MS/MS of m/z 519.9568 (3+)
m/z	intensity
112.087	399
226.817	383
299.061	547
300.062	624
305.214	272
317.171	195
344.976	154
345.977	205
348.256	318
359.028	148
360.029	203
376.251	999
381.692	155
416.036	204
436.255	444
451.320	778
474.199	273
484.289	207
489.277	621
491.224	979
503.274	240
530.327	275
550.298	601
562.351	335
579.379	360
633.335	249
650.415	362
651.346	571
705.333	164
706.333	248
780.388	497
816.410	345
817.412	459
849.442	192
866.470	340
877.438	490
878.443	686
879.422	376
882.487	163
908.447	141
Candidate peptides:
  [+304.2071]-MNTEQAQK[+304.2071]: near certain, 99%
Mods: a TMTpro tag on the N-terminus and a TMTpro tag on K8
Elemental formula: C53[13C]14H114N14[15N]4O21S
Error: +0.5 ppm
Matched intensity: 30%
Cleavages seen: 7 of 7
From protein: Tetratricopeptide repeat protein (Bd0043, Q6MRN2)
Location: 240-247
Species: Bdellovibrio bacteriovorus
Measured neutral mass: 1556.849 Da
Order taken from the database: none
Peaks accounted for: 305.21 cleaved tag | 436.26 b1 | 451.32 y1 | 550.30 b2 | 562.35 y2-17 | 579.38 y2 | 633.34 b3-18 | 650.42 y3 | 651.35 b3 | 780.39 b4 | 908.45 b5

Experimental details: Source organism: Bdellovibrio bacteriovorus HD100. Sample conditions: strain: HD100 and K-12 MG1655; material: cell pellet; genotype: wild type; medium: Ca/HEPES buffer. Digestion of the proteins employed trypsin. Source instrument: Orbitrap Fusion Lumos.